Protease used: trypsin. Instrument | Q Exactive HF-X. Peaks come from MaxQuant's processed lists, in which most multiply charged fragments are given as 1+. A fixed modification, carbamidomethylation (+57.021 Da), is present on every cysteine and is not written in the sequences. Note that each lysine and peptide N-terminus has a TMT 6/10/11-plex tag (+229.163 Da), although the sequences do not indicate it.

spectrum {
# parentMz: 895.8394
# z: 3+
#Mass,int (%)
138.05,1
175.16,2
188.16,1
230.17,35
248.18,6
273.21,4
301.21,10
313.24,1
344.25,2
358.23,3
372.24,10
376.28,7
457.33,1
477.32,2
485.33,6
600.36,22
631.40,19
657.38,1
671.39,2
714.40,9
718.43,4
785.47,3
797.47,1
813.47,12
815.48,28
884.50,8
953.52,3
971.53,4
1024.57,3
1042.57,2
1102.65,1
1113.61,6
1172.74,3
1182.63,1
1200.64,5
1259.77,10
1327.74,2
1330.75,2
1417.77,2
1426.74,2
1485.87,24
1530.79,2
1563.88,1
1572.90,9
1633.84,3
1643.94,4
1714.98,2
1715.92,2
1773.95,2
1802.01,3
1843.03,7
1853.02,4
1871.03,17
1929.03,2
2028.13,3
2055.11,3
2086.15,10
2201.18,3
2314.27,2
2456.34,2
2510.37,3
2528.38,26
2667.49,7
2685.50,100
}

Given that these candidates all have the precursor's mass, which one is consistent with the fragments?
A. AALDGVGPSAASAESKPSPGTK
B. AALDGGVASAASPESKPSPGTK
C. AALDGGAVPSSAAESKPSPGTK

(B)

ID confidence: secure, 99%
Peaks accounted for:
* 376.28 = y1
* 477.32 = y2
* 631.40 = y4
* 718.43 = y5
* 815.48 = y6
* 1172.74 = y7
* 1259.77 = y8
* 1485.87 = y10
* 1572.90 = y11
* 1643.94 = y12
* 1714.98 = y13
* 1802.01 = y14
* 2086.15 = y18
* 2201.18 = y19
* 2314.27 = y20
* 301.21 = b1
* 372.24 = b2
* 485.33 = b3
* 600.36 = b4
* 657.38 = b5
* 714.40 = b6
* 813.47 = b7
* 884.50 = b8
* 971.53 = b9
* 1042.57 = b10
* 1113.61 = b11
* 1200.64 = b12
* 1426.74 = b14
* 1871.03 = b16
* 2055.11 = b18
* 797.47 = y6-H2O
* 953.52 = b9-H2O
* 1024.57 = b10-H2O
* 1182.63 = b12-H2O
* 1853.02 = b16-H2O
* 273.21 = a1
* 344.25 = a2
* 457.33 = a3
* 785.47 = a7
* 1843.03 = a16
* 2685.50 = precursor
* 671.39 = internal-PESK
* 230.17 = intact tag